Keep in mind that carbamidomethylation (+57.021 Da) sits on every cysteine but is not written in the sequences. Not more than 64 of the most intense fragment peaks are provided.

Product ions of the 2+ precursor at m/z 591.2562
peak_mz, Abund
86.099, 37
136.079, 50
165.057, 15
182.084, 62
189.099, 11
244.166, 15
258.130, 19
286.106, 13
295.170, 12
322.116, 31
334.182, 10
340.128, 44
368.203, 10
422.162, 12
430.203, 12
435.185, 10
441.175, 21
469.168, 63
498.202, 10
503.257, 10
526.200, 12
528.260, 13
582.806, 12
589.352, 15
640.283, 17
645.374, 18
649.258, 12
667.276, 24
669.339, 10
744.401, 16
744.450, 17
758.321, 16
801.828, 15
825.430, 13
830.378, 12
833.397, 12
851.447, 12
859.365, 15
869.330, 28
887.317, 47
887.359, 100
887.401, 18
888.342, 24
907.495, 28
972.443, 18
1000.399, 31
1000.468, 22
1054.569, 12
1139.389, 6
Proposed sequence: DSHEPTYGIY
Conf.: almost certain, 99%
Not ruled out: none in contention
PTMs: none
Calculated mass: 1180.5037 Da
Share of listed intensity explained: 49%
Cleavages seen: 5 of 9
Taxon: Homo sapiens
Stretches of unproven order: D1-H3, P5-T6, Y7-G8
Assignments:
182.084 → y1 +Y
295.170 → y2 +I
340.128 → b3 +DSH
469.168 → b4 +E
667.276 → b6 +PT
887.359 → b8 +YG
334.182 → y3-H2O
322.116 → b3-H2O
649.258 → b6-H2O
869.330 → b8-H2O
435.185 → b8-H2O^2+
441.175 → a4
859.365 → a8
86.099 → imm(L/I)
136.079 → imm(Y)

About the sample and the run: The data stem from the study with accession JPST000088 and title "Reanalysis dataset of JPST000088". Organism(s): Homo sapiens. Raw data were re-searched with three search engines and a combined score under target-decoy FDR control. Runs are repeated analyses of the same fibroblast line, with no experimental groups. Peptides were produced with trypsin as the protease. Acquisition was done on TripleTOF 5600.